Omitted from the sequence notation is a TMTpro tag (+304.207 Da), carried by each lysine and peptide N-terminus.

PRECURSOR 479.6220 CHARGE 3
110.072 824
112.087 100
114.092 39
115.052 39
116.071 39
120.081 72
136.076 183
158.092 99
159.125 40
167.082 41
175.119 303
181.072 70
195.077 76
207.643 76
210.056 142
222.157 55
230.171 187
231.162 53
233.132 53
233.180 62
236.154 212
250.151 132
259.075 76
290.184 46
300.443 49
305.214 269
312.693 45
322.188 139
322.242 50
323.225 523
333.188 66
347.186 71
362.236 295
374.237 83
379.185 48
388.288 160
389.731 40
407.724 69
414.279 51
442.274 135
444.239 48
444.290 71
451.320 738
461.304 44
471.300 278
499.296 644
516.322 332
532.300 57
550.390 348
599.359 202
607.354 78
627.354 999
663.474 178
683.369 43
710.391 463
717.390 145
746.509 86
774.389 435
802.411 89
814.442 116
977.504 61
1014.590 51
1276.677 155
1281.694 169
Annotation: 110.072 (imm. H), 250.151 (b2++), 305.214 (tag ion), 362.236 (b1), 379.185 (b4-NH3++), 444.239 (b5++), 451.320 (y1), 471.300 (a2), 499.296 (b2), 550.390 (y2), 599.359 (a3), 627.354 (b3), 663.474 (y3), 710.391 (b4-CH4SO), 746.509 (y4-CH4SO), 774.389 (b4)
Suggested sequence: GHQM(+15.99)LVK (near certain, 98%)
Modified residues: oxidation on M4
Elemental formula: C51[13C]14H111N13[15N]4O16S
Theoretical neutral mass: 1435.8467 Da
Precursor mass error: -1.7 ppm
Explained intensity: 55%
Bonds covered: 6 of 6
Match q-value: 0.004
Protein match: Calcium homeostasis endoplasmic reticulum protein (CHERP, Q8IWX8)
Position in protein: 845-851
Precursor neutral mass: 1435.844 Da
Residues whose order the peaks leave open: none

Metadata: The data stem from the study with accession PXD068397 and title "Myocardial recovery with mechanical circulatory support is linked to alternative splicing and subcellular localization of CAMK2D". The biological source of the sample is Homo sapiens. enzyme=trypsin. Measurements were performed with Q Exactive HF-X as the instrument. These are deconvoluted peaks, so an ion of higher charge, the precursor included, can appear at its 1+ m/z.